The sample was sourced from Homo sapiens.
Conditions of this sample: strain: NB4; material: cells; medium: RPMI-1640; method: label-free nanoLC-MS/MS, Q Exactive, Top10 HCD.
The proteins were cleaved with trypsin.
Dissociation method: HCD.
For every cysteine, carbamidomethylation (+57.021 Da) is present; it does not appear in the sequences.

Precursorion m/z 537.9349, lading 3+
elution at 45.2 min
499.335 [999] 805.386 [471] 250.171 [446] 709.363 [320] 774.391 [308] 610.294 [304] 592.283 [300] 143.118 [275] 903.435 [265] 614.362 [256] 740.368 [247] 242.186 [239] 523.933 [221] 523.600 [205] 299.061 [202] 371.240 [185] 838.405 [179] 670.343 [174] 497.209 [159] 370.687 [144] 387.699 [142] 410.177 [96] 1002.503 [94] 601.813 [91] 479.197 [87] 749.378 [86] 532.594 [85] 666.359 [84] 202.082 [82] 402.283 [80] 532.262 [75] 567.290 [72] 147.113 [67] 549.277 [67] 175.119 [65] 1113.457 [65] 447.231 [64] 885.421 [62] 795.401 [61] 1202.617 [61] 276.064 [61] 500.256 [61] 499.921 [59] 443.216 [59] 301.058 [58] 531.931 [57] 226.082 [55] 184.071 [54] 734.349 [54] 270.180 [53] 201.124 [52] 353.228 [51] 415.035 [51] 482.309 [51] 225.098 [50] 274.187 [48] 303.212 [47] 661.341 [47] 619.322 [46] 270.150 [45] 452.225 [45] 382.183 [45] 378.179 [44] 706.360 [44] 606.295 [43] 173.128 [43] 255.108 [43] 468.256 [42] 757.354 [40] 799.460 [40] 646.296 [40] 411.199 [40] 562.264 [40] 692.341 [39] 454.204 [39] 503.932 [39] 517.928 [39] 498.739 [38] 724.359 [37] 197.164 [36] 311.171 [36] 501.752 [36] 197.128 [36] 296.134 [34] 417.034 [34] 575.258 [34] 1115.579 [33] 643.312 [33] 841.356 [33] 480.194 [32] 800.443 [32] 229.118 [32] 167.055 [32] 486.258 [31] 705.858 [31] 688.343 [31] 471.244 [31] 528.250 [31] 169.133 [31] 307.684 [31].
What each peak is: 147.113 (y1), 303.212 (y2), 402.283 (y3), 499.335 (y4), 250.171 (y4²⁺), 614.362 (y5), 307.684 (y5²⁺), 774.391 (y6), 387.699 (y6²⁺), 903.435 (y7), 452.225 (y7²⁺), 1002.503 (y8), 501.752 (y8²⁺), 1115.579 (y9), 1202.617 (y10), 601.813 (y10²⁺), 670.343 (y11²⁺), 447.231 (y11³⁺), 705.858 (y12²⁺), 749.378 (y13²⁺), 499.921 (y13³⁺), 202.082 (b2), 410.177 (b4), 497.209 (b5), 610.294 (b6), 709.363 (b7), 838.405 (b8), 1113.457 (b10), 482.309 (y4-NH3), 885.421 (y7-H2O), 443.216 (y7-H2O²⁺), 661.341 (y11-H2O²⁺), 740.368 (y13-H2O²⁺), 184.071 (b2-H2O), 255.108 (b3-H2O), 479.197 (b5-H2O), 592.283 (b6-H2O), 646.296 (b12-H2O²⁺), 382.183 (a4), 531.931 (p-H2O³⁺), 532.262 (p-NH3³⁺), 169.133 (internal-PV-CO), 173.128 (internal-SI-CO), 197.128 (internal-PV), 201.124 (internal-SI), 225.098 (internal-HS), 229.118 (internal-VE), 276.064 (internal-CD), 296.134 (internal-SAH), 353.228 (internal-PVR), 468.256 (internal-DPVR), 500.256 (y13³⁺+i), 532.594 (p-NH3³⁺+i), 706.360 (y12²⁺+i)
Likeliest peptide: [Carbamyl]-ASAHSIVECDPVRK
ID confidence: 0.99
Chemical formula: C66H110N22O23S
Precursor mass error: -0.4 ppm
Intensity explained: 64%
Bonds covered: 13 of 13
Source protein: Kinesin-like protein KIF11 (KIF11, P52732)
Protein positions: 35-48